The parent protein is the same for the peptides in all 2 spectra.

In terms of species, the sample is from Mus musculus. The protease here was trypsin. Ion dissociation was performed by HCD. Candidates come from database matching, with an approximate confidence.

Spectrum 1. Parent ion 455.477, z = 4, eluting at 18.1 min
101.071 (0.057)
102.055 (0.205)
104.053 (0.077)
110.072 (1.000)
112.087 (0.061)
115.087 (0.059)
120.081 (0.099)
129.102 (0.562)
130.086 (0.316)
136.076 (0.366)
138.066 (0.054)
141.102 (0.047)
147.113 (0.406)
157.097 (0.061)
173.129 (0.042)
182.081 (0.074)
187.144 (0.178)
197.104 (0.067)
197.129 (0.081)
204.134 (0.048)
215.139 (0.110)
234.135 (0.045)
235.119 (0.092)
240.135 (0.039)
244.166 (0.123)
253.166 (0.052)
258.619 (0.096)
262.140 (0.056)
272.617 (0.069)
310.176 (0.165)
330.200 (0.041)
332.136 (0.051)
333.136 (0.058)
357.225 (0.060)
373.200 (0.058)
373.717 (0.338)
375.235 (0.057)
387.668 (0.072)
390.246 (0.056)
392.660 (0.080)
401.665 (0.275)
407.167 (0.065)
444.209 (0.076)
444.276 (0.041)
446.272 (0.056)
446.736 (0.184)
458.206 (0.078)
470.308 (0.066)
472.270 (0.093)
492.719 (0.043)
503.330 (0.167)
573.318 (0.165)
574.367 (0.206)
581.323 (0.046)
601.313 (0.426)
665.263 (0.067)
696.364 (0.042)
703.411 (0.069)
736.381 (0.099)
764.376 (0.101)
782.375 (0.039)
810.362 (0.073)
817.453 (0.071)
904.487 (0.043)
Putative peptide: HPDGHSGNLSNEALRSK
Estimated probability: 99%
Peak labels: [(147.113, "y_1"), (390.246, "y_3"), (503.330, "y_4"), (574.367, "y_5"), (703.411, "y_6"), (817.453, "y_7"), (904.487, "y_8"), (235.119, "b_2"), (407.167, "b_4"), (272.617, "b_5(2+)"), (182.081, "b_5(3+)"), (401.665, "b_8(2+)"), (458.206, "b_9(2+)"), (129.102, "y_1-H2O"), (130.086, "y_1-NH3"), (332.136, "b_3-H2O"), (392.660, "b_8-H2O(2+)"), (492.719, "b_10-H2O(2+)"), (357.225, "int(LRS)"), (444.209, "int(LSNE)"), (102.055, "imm(E)"), (110.072, "imm(H)"), (112.087, "imm(R-NH3)")]

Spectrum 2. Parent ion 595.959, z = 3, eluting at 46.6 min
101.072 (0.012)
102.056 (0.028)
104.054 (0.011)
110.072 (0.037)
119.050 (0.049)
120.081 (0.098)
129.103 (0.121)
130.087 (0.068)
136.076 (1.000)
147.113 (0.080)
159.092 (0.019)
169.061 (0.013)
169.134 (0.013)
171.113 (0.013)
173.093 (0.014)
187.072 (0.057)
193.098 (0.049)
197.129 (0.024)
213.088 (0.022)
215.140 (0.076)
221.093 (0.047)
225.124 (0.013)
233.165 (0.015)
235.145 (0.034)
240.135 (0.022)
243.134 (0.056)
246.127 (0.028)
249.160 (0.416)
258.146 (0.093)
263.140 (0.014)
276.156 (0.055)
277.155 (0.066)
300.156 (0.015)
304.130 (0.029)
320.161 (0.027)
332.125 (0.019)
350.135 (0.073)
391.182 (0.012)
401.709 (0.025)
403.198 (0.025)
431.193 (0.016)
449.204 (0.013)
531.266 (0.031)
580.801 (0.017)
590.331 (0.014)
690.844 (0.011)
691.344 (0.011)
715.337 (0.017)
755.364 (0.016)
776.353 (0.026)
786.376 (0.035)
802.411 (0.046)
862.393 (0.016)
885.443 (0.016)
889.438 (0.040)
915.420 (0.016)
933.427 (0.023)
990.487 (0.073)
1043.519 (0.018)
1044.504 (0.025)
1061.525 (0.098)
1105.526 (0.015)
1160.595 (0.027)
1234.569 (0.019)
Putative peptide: YLEGYVATLNRDDEK
Estimated probability: 99%
Peak labels: [(147.113, "y_1"), (276.156, "y_2"), (391.182, "y_3"), (776.353, "y_6"), (889.438, "y_7"), (990.487, "y_8"), (1061.525, "y_9"), (531.266, "y_9(2+)"), (1160.595, "y_10"), (580.801, "y_10(2+)"), (690.844, "y_12(2+)"), (755.364, "y_13(2+)"), (277.155, "b_2"), (129.103, "y_1-H2O"), (130.087, "y_1-NH3"), (258.146, "y_2-H2O"), (1043.519, "y_9-H2O"), (1044.504, "y_9-NH3"), (249.160, "a_2"), (169.061, "int(EG-H2O)"), (171.113, "int(VA)"), (173.093, "int(AT)"), (187.072, "int(EG)"), (193.098, "int(GY-CO)"), (197.129, "int(TL-H2O)"), (215.140, "int(TL)"), (221.093, "int(GY)"), (225.124, "int(LE-H2O)"), (235.145, "int(YV-CO)"), (243.134, "int(LE)"), (263.140, "int(YV)"), (300.156, "int(LEG)"), (320.161, "int(GYV)"), (332.125, "int(EGY-H2O)"), (350.135, "int(EGY)"), (449.204, "int(EGYV)"), (102.056, "imm(E)"), (136.076, "imm(Y)"), (691.344, "y_12(2+) isotope")]

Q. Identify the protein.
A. cGMP-dependent protein kinase 2 (Prkg2, Q61410).

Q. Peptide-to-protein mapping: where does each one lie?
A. HPDGHSGNLSNEALRSK (13-29), YLEGYVATLNRDDEK (400-414).

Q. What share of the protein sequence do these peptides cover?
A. 4% of the sequence (32 out of 762 residues).